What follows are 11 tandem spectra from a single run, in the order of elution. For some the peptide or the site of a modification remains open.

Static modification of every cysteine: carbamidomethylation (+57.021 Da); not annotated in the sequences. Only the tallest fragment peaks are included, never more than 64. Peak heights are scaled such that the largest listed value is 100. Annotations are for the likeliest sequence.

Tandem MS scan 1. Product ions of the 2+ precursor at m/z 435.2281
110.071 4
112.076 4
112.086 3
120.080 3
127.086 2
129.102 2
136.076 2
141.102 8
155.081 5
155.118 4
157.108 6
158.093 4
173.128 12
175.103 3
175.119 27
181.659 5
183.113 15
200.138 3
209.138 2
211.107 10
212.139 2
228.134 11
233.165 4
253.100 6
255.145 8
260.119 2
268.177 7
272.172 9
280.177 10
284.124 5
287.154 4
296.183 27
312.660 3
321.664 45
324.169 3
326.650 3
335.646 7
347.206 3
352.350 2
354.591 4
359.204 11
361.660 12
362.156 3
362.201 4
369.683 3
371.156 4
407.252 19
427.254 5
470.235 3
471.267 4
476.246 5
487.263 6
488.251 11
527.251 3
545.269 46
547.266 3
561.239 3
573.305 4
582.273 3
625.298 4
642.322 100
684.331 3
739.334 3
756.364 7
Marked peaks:
| m/z | ion |
|---|---|
| 112.086 | R-NH3 immonium |
| 127.086 | int(PG-CO) |
| 155.081 | int(PG) |
| 157.108 | y(1)-H2O |
| 158.093 | y(1)-NH3 |
| 175.119 | y(1) |
| 200.138 | a(2) |
| 211.107 | b(2)-NH3 |
| 228.134 | b(2) |
| 255.145 | y(2)-NH3 |
| 272.172 | y(2) |
| 284.124 | int(PGE) |
| 312.660 | y(6)-H2O^2+ |
| 321.664 | y(6)^2+ |
| 359.204 | y(3) |
| 369.683 | y(7)-H2O^2+ |
| 371.156 | int(PGES) |
| 470.235 | y(4)-H2O |
| 488.251 | y(4) |
| 545.269 | y(5) |
| 625.298 | y(6)-NH3 |
| 642.322 | y(6) |
| 739.334 | y(7)-NH3 |
| 756.364 | y(7) |
Candidate peptides:
1) INPGESPR, near certain
PTMs: none
Chemical formula: C36H60N12O13
Intensity explained: 60%
Protein match: Probable conserved membrane protein (Rv3888c, O05456)
Precursor neutral mass: 868.442 Da
Order not fixed by the main ion series: none

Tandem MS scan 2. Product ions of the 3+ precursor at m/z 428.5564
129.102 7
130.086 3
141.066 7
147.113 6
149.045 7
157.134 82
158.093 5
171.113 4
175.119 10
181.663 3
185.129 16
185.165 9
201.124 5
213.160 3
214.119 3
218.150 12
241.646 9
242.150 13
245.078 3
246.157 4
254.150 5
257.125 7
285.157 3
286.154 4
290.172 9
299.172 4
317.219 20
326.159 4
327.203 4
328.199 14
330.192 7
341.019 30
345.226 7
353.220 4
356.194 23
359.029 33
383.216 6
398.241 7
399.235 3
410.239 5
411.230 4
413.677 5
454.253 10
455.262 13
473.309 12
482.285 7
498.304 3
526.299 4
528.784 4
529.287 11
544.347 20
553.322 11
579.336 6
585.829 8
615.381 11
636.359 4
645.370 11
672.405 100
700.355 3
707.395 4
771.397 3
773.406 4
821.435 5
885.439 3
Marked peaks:
| m/z | ion |
|---|---|
| 158.093 | y(1)-NH3 |
| 175.119 | y(1) |
| 246.157 | y(2) |
| 383.216 | y(3) |
| 454.253 | y(4) |
| 553.322 | y(5) |
| 636.359 | y(6)-CH4SO |
| 700.355 | y(6) |
| 707.395 | y(7)-CH4SO |
| 771.397 | y(7) |
| 821.435 | y(8)-CH4SO |
| 885.439 | y(8) |
Candidate peptides:
1) ADLVNAM(ox)VAHAR, very likely
PTMs: oxidation on M7
Chemical formula: C53H90N18O17S
Intensity explained: 10%
Protein match: CysO-cysteine peptidase (mec, P9WHS1)
Precursor neutral mass: 1282.647 Da
Order not fixed by the main ion series: A1-V4

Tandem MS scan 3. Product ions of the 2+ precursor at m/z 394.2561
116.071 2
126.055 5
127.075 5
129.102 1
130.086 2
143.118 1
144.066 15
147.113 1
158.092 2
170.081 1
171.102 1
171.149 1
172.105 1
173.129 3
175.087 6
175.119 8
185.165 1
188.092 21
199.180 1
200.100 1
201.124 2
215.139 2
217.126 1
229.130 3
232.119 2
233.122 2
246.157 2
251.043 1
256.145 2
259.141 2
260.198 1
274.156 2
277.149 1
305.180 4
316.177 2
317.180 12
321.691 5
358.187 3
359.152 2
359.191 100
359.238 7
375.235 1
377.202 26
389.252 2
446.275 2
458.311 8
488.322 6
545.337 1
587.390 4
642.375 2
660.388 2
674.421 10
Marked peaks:
| m/z | ion |
|---|---|
| 158.092 | y(1)-NH3 |
| 173.129 | a(2) |
| 175.119 | y(1) |
| 201.124 | b(2) |
| 259.141 | y(2)-NH3 |
| 389.252 | y(3) |
| 488.322 | y(4) |
| 587.390 | y(5) |
| 674.421 | y(6) |
Candidate peptides:
1) ISVVITR, very likely
PTMs: none
Chemical formula: C35H66N10O10
Intensity explained: 13%
Protein match: Mycofactocin maturase MftC (mftC, P9WJ79)
Precursor neutral mass: 786.498 Da
Order not fixed by the main ion series: I5-T6

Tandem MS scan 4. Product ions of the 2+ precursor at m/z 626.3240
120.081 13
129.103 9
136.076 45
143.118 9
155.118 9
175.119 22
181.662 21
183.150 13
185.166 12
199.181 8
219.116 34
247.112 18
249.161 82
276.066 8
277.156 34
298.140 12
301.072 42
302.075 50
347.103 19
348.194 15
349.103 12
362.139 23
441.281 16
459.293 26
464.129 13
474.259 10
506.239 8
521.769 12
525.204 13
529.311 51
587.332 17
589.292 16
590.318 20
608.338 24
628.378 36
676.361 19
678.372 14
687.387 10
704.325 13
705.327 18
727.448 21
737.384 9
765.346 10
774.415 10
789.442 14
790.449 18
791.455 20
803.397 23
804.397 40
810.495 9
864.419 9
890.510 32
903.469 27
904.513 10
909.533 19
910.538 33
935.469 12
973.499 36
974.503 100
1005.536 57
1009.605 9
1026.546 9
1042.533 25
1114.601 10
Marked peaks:
| m/z | ion |
|---|---|
| 136.076 | Y immonium |
| 175.119 | y(1) |
| 219.116 | a(2) |
| 247.112 | b(2) |
| 298.140 | b(3)-CH4SO |
| 362.139 | b(3) |
| 525.204 | b(4) |
| 529.311 | y(5) |
| 628.378 | y(6) |
| 705.327 | b(6)-H2O |
| 727.448 | y(7) |
| 890.510 | y(8) |
| 1005.536 | y(9) |
Candidate peptides:
1) M(ox)VDYVVPTGVR, near certain
PTMs: oxidation on M1
Chemical formula: C55H90N14O17S
Intensity explained: 27%
Protein match: 2,3,4,5-tetrahydropyridine-2,6-dicarboxylate N-succinyltransferase (dapD, P9WP21)
Precursor neutral mass: 1250.633 Da
Order not fixed by the main ion series: M1-V2, P7-V10
Probably co-isolated: YIAVVDDVAER, charge 2, m/z 625.33; its peaks: b(2) 277.156, b(3) 348.194, y(5) 589.292, y(6) 704.325, y(9) 973.499

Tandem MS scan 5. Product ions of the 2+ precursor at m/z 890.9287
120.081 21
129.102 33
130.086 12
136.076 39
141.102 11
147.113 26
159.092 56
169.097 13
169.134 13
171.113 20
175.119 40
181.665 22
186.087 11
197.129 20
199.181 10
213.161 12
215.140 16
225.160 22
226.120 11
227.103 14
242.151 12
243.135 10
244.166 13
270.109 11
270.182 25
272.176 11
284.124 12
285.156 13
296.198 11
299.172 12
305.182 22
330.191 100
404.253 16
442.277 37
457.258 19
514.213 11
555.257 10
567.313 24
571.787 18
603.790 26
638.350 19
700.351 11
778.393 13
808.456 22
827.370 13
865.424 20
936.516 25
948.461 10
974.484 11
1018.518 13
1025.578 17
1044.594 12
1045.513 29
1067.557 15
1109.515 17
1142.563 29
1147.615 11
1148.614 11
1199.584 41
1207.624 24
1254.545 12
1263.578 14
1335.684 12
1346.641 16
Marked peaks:
| m/z | ion |
|---|---|
| 120.081 | F immonium |
| 159.092 | W immonium |
| 175.119 | y(1) |
| 555.257 | y(11)^2+ |
| 571.787 | y(12)-CH4SO^2+ |
| 603.790 | y(12)^2+ |
| 778.393 | y(8) |
| 865.424 | y(9) |
| 948.461 | y(10)-CH4SO |
| 1045.513 | y(11)-CH4SO |
| 1109.515 | y(11) |
| 1142.563 | y(12)-CH4SO |
| 1199.584 | y(13)-CH4SO |
| 1263.578 | y(13) |
Candidate peptides:
1) LAWFGPPM(ox)SAASMATAR, very likely
PTMs: oxidation on M8
Chemical formula: C79H121N21O22S2
Intensity explained: 27%
Protein match: Uncharacterized protein Rv0036c (Rv0036c, P9WM91)
Precursor neutral mass: 1779.843 Da
Order not fixed by the main ion series: L1-F4, P7-M8, A10-A16
Probably co-isolated: IGVLGAGM(ox)MGAGIAYVSAK, charge 2, m/z 891.47; its peaks: y(1) 147.113, b(2) 171.113, b(3) 270.182, y(3) 305.182, y(4) 404.253, y(5) 567.313, y(6) 638.350, y(8) 808.456, y(10) 936.516, b(11) 974.484, y(11) 1067.557

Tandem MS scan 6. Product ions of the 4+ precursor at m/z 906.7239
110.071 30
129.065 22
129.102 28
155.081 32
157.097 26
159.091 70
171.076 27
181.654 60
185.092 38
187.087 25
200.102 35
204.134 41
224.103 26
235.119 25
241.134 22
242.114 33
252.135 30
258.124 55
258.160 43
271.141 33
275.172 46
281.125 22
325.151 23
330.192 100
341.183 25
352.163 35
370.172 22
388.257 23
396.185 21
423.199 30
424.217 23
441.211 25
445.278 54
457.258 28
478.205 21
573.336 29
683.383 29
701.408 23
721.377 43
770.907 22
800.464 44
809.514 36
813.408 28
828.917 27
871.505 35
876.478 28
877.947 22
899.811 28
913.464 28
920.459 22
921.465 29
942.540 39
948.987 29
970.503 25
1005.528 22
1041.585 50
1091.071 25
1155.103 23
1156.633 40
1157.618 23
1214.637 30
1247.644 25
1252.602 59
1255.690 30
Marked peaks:
| m/z | ion |
|---|---|
| 110.071 | H immonium |
| 129.065 | b(2) |
| 129.102 | y(1)-H2O |
| 159.091 | W immonium |
| 200.102 | b(3) |
| 204.134 | y(2) |
| 275.172 | y(3) |
| 341.183 | int(PTAA) |
| 370.172 | b(5)-H2O |
| 388.257 | y(4) |
| 441.211 | b(6)-H2O |
| 445.278 | y(5) |
| 573.336 | y(6) |
| 683.383 | y(14)-H2O^2+ |
| 701.408 | y(7) |
| 800.464 | y(8) |
| 871.505 | y(9) |
| 942.540 | y(10) |
| 1041.585 | y(11) |
| 1156.633 | y(12) |
| 1255.690 | y(13) |
Candidate peptides:
1) AGASTAWVPSPTAATLHALHYHQVDVAAVQQGLAGK, very likely
PTMs: none
Chemical formula: C162H251N47O48
Intensity explained: 35%
Protein match: Malate synthase G (glcB, P9WK17)
Precursor neutral mass: 3622.866 Da
Order not fixed by the main ion series: A1-G2, S4-Q23, G35-K36

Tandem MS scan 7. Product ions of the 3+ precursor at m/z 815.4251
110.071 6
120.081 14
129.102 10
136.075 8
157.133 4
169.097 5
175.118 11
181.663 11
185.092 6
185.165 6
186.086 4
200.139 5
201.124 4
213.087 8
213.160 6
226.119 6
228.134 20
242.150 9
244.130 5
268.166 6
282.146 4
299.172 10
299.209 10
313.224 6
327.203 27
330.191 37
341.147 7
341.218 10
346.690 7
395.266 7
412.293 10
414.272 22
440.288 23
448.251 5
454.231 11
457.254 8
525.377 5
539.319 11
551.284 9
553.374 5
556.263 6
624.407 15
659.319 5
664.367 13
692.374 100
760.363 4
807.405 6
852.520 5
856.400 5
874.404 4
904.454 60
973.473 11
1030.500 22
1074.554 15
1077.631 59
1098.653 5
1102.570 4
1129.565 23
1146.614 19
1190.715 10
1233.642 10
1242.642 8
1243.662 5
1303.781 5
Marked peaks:
| m/z | ion |
|---|---|
| 110.071 | H immonium |
| 120.081 | F immonium |
| 175.118 | y(1) |
| 268.166 | int(GLP) |
| 299.172 | int(LQG) |
| 341.218 | int(VLQ) |
| 346.690 | y(6)^2+ |
| 448.251 | y(4) |
| 659.319 | b(6) |
| 692.374 | y(6) |
| 760.363 | b(7) |
| 807.405 | y(7) |
| 856.400 | b(8)-H2O |
| 874.404 | b(8) |
| 904.454 | y(8) |
| 973.473 | b(9) |
| 1030.500 | b(10) |
| 1074.554 | y(10) |
| 1129.565 | b(11) |
| 1242.642 | b(12) |
Candidate peptides:
1) TSSVFHTNVGVLQGLPDPFTATR, near certain
PTMs: none
Chemical formula: C109H170N30O34
Intensity explained: 41%
Protein match: Anthranilate synthase component 2 (trpG, P9WN35)
Precursor neutral mass: 2443.253 Da
Order not fixed by the main ion series: T1-H6, G14-L15, P18-F19, T20-T22

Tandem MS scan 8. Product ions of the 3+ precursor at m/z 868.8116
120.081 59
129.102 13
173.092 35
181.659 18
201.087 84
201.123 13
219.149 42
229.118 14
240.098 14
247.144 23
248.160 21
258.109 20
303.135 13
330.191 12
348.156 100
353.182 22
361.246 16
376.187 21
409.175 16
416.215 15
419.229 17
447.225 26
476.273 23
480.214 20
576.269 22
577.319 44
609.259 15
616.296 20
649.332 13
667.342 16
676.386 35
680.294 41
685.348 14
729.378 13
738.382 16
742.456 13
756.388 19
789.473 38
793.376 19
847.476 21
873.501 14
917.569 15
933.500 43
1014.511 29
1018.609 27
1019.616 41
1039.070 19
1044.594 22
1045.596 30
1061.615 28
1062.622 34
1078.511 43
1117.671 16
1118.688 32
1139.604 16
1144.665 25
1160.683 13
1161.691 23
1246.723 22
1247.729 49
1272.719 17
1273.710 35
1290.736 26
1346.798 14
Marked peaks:
| m/z | ion |
|---|---|
| 416.215 | b(4) |
| 676.386 | y(12)^2+ |
| 742.456 | y(7) |
| 873.501 | y(8) |
| 933.500 | y(18)^2+ |
| 1139.604 | y(10) |
Candidate peptides:
1) DKATLPLPGGTTTLVEHMVGILGQR, very likely
PTMs: none
Chemical formula: C114H194N32O35S
Intensity explained: 8%
Protein match: Probable molybdenum cofactor guanylyltransferase (mobA, P9WJQ9)
Precursor neutral mass: 2603.413 Da
Order not fixed by the main ion series: D1-T4, L5-L7, P8-T13, L14-V15, E16-H17, V19-R25
Probably co-isolated: EQIAATAAISAGDQSIGDLIAEAM(ox)DK, charge 3, m/z 869.09; its peaks: b(2) 258.109, y(3) 409.175, y(4) 480.214, y(5) 609.259, y(6) 680.294, b(8) 756.388, y(7) 793.376, y(10) 1078.511

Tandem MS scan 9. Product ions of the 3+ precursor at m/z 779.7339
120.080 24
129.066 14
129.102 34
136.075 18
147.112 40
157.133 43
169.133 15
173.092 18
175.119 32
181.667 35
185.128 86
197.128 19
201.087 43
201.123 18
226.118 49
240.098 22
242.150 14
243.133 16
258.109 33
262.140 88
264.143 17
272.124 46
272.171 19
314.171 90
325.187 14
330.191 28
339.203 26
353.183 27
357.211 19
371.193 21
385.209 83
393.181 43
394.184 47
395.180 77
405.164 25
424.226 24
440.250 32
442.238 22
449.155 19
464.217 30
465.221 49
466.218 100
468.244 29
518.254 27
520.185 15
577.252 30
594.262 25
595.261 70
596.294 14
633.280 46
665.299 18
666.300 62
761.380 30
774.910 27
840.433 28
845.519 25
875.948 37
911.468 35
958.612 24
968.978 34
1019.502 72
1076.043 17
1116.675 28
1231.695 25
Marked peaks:
| m/z | ion |
|---|---|
| 136.075 | Y immonium |
| 175.119 | y(1) |
| 774.910 | y(14)^2+ |
| 840.433 | y(15)^2+ |
| 875.948 | y(16)^2+ |
| 911.468 | y(17)^2+ |
| 968.978 | y(18)^2+ |
| 1019.502 | y(19)^2+ |
| 1076.043 | y(20)^2+ |
Candidate peptides:
1) VSITDAAMVAAATLADRYINDR, very likely
PTMs: none
Chemical formula: C99H165N29O34S
Intensity explained: 13%
Protein match: ATP-dependent Clp protease ATP-binding subunit ClpC1 (clpC1, P9WPC9)
Precursor neutral mass: 2336.180 Da
Order not fixed by the main ion series: V1-S2, V9-D21

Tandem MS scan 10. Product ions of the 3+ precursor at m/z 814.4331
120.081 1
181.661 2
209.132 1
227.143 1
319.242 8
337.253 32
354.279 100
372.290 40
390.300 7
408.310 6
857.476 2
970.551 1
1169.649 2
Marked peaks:
| m/z | ion |
|---|---|
| 120.081 | F immonium |
| 857.476 | y(7) |
| 970.551 | y(8) |
| 1169.649 | y(10) |
Candidate peptides:
1) VAEASGVDPWFIAQINELVNLR, toss-up
Precursor neutral mass: 2440.277 Da

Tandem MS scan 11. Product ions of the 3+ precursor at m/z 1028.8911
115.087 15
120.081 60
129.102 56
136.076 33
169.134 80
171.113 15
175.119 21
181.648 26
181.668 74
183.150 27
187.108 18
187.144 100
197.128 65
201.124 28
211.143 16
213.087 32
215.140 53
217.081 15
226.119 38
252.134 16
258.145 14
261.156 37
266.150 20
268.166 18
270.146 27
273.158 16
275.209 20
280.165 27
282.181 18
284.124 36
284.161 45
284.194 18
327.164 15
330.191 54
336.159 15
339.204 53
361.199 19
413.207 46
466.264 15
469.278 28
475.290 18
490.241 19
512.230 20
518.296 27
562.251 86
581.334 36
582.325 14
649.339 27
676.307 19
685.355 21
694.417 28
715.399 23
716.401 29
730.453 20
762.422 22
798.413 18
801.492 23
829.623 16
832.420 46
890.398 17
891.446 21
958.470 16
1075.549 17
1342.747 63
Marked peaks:
| m/z | ion |
|---|---|
| 129.102 | y(1)-H2O |
| 136.076 | Y immonium |
| 187.108 | y(3)-NH3^2+ |
| 187.144 | a(2) |
| 197.128 | b(2)-H2O |
| 215.140 | b(2) |
| 258.145 | int(SLG) |
| 266.150 | int(PVS-H2O) |
| 268.166 | int(GLP) |
| 275.209 | y(2) |
| 282.181 | int(ALP) |
| 284.124 | int(PDA) |
| 284.161 | int(PVS) |
| 339.204 | int(LPQ) |
| 518.296 | y(5) |
| 562.251 | int(PVSYD) |
| 581.334 | int(PQLLE) |
| 649.339 | y(6) |
| 694.417 | int(PQLLEI) |
| 762.422 | y(7) |
| 1342.747 | y(12) |
Candidate peptides:
1) TILSSLGLPVSYDPDALPQLLEIMAGDKK, very likely
PTMs: none
Chemical formula: C139H230N32O44S
Intensity explained: 42%
Protein match: 3-dehydroquinate synthase (aroB, P9WPX9)
Precursor neutral mass: 3083.651 Da
Order not fixed by the main ion series: T1-I2, L3-L17, P18-E22, A25-D27

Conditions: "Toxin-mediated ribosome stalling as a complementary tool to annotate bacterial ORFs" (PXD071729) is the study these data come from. This one is from Mycobacterium tuberculosis H37Rv. Protein cleavage by trypsin. Instrument = Orbitrap Eclipse.